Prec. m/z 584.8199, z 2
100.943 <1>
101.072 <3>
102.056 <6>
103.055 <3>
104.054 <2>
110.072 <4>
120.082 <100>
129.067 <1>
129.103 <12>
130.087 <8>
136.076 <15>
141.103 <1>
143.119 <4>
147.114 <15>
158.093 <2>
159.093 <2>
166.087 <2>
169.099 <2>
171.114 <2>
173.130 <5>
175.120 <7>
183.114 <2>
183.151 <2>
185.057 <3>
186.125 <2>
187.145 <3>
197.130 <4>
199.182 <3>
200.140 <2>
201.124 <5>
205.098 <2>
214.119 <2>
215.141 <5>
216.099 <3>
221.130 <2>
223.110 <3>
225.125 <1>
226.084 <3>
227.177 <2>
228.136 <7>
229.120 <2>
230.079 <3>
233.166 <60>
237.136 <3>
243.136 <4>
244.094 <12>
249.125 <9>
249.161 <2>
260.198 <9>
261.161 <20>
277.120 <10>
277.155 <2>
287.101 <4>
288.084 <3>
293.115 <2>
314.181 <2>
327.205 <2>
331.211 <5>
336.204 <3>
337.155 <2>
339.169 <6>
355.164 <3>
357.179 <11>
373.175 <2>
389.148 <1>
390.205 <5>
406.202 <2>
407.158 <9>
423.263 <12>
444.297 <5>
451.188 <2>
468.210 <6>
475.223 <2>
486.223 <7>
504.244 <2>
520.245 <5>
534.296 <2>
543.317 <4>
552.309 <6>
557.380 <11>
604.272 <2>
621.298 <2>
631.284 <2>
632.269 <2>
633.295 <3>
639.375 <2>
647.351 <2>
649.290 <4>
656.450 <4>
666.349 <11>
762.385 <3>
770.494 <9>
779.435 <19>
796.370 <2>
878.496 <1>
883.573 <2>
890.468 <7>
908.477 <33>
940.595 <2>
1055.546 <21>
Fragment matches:
- 120.082: F immonium
- 233.166: a2
- 908.477: y7
- 1055.546: y8
- 261.161: b2
- 779.435: y6
- 136.076: Y immonium
- 147.114: y1
- 423.263: y3
- 244.094: NE internal
- 129.103: y1-H2O
- 666.349: y5
- 357.179: ELN internal
- 277.120: FE internal
- 407.158: NEY internal
- 260.198: y2
- 249.125: FE-CO internal
- 130.087: y1-NH3
- 890.468: y7-H2O
- 486.223: ELNE internal
- 228.136: LN internal
- 339.169: ELN-H2O internal
- 552.309: y4
- 102.056: E immonium
- 390.205: b3
- 215.141: EL-CO internal
- 520.245: LNEY internal
- 243.136: EL internal
- 216.099: NE-CO internal
- 226.084: NE-H2O internal
- 293.115: EY internal
- 249.161: YL-CO internal
- 534.296: y4-H2O
- 200.140: LN-CO internal
- 406.202: EYL internal
- 277.155: YL internal
- 225.125: EL-H2O internal
- 389.148: NEY-H2O internal
Plausible peptides:
- IFELNEYLK: 0.99
PTMs: none; Elemental formula: C56H85N11O16; Theoretical neutral mass: 1167.6176 Da; Bonds covered: 8 of 8; From protein: D-arabinono-1,4-lactone oxidase (ALO1, O93852); Order taken from the database: none

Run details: Derived from Candida albicans. Sample details: material: isolated mitochondria; extract: FASP trypsin digest. The sample was digested using trypsin. Which instrument and fragmentation? LTQ Orbitrap Elite and HCD.